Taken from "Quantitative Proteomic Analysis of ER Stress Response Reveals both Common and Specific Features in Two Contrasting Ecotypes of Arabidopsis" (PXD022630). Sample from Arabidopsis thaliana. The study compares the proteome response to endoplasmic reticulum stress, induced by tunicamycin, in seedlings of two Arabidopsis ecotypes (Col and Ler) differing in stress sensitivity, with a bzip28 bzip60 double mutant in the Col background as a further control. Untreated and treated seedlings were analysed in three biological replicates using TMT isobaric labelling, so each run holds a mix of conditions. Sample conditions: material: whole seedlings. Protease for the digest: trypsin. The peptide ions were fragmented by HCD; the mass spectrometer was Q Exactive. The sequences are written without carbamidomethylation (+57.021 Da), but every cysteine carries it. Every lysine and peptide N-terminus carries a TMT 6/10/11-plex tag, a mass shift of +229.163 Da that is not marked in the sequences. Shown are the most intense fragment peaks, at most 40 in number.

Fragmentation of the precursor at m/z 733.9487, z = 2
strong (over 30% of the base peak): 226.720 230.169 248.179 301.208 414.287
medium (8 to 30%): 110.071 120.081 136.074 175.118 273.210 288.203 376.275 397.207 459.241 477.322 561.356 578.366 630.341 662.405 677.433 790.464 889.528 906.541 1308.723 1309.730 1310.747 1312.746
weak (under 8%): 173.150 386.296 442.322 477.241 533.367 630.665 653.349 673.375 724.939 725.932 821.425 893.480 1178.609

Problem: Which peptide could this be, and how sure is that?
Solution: ALFTQVTTK [confident, 99%]

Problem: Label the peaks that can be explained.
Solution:
whole tag: 230.169
b1: 301.208
b2: 414.287
y1: 376.275
b5: 790.464
y3: 578.366
immonium F: 120.081
y6: 906.541
b3: 561.356
y4: 677.433
b4: 662.405
y2: 477.322
b6: 889.528
a1: 273.210
a3: 533.367
a2: 386.296
precursor-H2O^2: 724.939

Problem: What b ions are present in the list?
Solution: b1, b2, b3, b4, b5 and b6.

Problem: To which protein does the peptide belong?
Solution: Uncharacterized protein At2g37660, chloroplastic (At2g37660, O80934), residues 316 to 324 (not unique: other genes encoding it, 3).

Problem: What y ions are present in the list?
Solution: y1, y2, y3, y4 and y6.